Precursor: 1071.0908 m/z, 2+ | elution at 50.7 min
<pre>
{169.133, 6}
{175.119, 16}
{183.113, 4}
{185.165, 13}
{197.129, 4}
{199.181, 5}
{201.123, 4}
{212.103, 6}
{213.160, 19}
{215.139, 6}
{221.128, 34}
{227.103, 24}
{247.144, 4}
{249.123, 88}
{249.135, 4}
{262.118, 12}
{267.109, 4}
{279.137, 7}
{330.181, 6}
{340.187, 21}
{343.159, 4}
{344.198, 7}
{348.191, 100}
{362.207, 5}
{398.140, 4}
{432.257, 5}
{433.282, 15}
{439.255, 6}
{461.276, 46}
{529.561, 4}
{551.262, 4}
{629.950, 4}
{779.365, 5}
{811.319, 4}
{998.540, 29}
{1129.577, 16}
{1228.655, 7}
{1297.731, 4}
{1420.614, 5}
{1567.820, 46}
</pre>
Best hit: TFVIIPELVMPNQQVASVR
Probability correct: 0.99
Modified residues: none
Formula: C97H161N25O27S
Theoretical neutral mass: 2140.1714 Da
Matched intensity: 84%
Backbone bonds with an ion: 9 of 18
Observed mass: 2140.167 Da
Order not shown by the fragments: T1-F2, P6-L8, P11-V15, A16-V18
Peak annotations: 348.191 (b3) | 249.123 (b2) | 461.276 (b4) | 1567.820 (y14) | 221.128 (a2) | 998.540 (y9) | 227.103 (int. PE) | 340.187 (int. IPE) | 213.160 (int. VI) | 1129.577 (y10) | 175.119 (y1) | 433.282 (a4) | 185.165 (int. VI-CO) | 344.198 (int. LVM) | 1228.655 (y11) | 330.181 (b3-H2O) | 439.255 (int. PELV) | 212.103 (int. PN) | 432.257 (y4) | 247.144 (int. FV)

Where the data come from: The enzyme used for digestion was trypsin. The fragmentation method was HCD, and the measurements were made on Q Exactive.